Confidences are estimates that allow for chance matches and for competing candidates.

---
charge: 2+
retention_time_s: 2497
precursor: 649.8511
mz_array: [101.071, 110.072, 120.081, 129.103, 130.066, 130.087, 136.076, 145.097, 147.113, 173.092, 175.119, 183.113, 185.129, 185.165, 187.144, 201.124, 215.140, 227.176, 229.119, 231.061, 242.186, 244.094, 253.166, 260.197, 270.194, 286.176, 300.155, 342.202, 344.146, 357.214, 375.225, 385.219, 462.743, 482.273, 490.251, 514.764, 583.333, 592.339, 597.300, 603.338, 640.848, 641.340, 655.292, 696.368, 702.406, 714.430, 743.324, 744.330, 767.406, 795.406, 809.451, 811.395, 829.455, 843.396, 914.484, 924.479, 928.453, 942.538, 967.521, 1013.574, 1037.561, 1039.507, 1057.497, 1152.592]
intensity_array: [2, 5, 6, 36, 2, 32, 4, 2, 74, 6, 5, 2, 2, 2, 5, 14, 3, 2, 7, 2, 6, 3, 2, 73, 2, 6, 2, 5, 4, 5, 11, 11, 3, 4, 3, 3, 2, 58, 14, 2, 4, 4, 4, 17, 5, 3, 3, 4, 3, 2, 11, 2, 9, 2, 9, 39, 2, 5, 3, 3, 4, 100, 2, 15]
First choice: DIRPDVLDDIK (almost certain)
Molecular formula: C56H95N15O20; Monoisotopic mass: 1297.6878 Da; Precursor mass error: -0.1 ppm; Matched intensity: 83%; Bonds covered: 10 of 10; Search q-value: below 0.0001; Protein's organism: Photorhabdus laumondii; Residues whose order the peaks leave open: none
Explained peaks: 129.103 y1-H2O, 130.087 y1-NH3, 147.113 y1, 201.124 a2, 229.119 b2, 231.061 int DD, 242.186 y2-H2O, 260.197 y2, 270.194 int IR, 344.146 int LDD, 357.214 y3-H2O, 375.225 y3, 385.219 b3, 462.743 b8(2+), 482.273 b4, 490.251 y4, 583.333 y10-H2O(2+), 592.339 y10(2+), 597.300 b5, 603.338 y5, 640.848 prec-H2O(2+), 641.340 prec-NH3(2+), 655.292 int PDVLDD, 696.368 b6, 702.406 y6, 809.451 b7, 914.484 y8, 924.479 b8, 1039.507 b9, 1152.592 b10

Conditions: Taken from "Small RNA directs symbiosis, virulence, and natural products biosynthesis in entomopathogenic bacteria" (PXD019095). Derived from Photorhabdus laumondii. Proteins were digested with trypsin. Instrument for these spectra: Q Exactive.